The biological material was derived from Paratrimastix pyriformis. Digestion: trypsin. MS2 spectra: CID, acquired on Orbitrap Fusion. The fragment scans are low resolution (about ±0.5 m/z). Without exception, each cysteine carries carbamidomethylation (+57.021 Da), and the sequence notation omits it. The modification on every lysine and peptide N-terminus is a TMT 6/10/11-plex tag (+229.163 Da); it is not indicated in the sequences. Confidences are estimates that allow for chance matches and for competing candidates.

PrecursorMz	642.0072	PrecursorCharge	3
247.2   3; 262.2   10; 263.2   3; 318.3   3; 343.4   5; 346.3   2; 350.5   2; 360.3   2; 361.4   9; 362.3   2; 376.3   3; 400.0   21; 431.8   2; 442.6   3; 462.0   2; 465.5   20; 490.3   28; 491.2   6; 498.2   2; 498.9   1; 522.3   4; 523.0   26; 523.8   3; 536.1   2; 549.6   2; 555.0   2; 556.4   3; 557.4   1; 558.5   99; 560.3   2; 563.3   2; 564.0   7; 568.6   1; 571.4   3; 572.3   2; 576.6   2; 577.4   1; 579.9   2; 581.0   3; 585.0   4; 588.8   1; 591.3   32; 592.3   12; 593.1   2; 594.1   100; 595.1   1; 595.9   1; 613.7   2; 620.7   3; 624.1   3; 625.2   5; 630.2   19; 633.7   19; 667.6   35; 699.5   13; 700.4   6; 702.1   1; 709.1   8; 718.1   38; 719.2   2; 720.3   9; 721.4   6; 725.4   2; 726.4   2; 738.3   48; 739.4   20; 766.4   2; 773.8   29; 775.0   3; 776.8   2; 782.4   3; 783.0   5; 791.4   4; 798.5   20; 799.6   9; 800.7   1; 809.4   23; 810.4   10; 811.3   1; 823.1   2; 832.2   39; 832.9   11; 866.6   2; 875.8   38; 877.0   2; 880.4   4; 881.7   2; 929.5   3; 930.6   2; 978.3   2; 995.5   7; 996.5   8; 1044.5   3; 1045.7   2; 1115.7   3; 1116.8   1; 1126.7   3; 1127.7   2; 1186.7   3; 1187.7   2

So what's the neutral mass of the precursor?
In daltons, 1923.000, from (m/z − 1.00728) × 3.

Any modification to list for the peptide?
No.

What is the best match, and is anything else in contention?
LVEQVMDAAFTEVSR
Confidence: 99%

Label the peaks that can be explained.
y2	262.2
b1	343.4
y3	361.4
y3 M+1	362.3
b5++	400.0
b6++	465.5
y4	490.3
y4 M+1	491.2
b7++	523.0
b8++	558.5
y10++	564.0
b3	571.4
b3 M+1	572.3
y5	591.3
y5 M+1	592.3
b9++	594.1
b10++	667.6
b4	699.5
b4 M+1	700.4
b11++	718.1
y6	738.3
y6 M+1	739.4
b5	798.5
b5 M+1	799.6
y7	809.4
y7 M+1	810.4
b13++	832.2
b14++	875.8
y8	880.4
b6	929.5
b6 M+1	930.6
y9	995.5
b8	1115.7
b8 M+1	1116.8
y10	1126.7
y10 M+1	1127.7
b9	1186.7
b9 M+1	1187.7